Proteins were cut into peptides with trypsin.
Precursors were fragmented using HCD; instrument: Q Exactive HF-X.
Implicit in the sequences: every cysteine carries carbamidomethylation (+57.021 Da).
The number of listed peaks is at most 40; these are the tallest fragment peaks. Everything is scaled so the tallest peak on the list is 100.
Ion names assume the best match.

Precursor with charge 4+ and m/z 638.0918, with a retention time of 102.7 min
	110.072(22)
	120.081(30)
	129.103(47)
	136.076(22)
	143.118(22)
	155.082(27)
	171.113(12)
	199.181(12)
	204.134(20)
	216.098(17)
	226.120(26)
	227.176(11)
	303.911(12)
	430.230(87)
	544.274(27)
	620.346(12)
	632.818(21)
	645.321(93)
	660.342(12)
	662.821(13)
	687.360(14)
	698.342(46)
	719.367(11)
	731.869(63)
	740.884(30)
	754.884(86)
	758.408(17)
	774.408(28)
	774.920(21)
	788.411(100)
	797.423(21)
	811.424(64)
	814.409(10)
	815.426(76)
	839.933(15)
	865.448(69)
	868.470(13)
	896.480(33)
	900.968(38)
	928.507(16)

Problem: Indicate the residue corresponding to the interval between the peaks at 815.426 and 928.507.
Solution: The distance between the peaks is 113.081, which fits the residue mass of leucine or isoleucine (L/I), 113.084.

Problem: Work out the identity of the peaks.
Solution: 110.072 -> immonium H; 129.103 -> y1-H2O; 143.118 -> internal LG-CO; 171.113 -> internal LG; 199.181 -> internal LI-CO; 204.134 -> y2; 216.098 -> internal TN; 227.176 -> internal LI; 430.230 -> y4; 544.274 -> y5; 632.818 -> b11++; 645.321 -> y6; 698.342 -> b12++; 754.884 -> b13++; 758.408 -> y7; 797.423 -> y8-H2O; 811.424 -> b14++; 814.409 -> b7; 815.426 -> y8; 868.470 -> y16++; 896.480 -> b16++; 928.507 -> y9

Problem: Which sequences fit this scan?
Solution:
  LAKEEGWLAEHMLILGITNPEGK (99%)

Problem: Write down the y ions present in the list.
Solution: y2, y4, y5, y6, y7, y8, y9 and y16.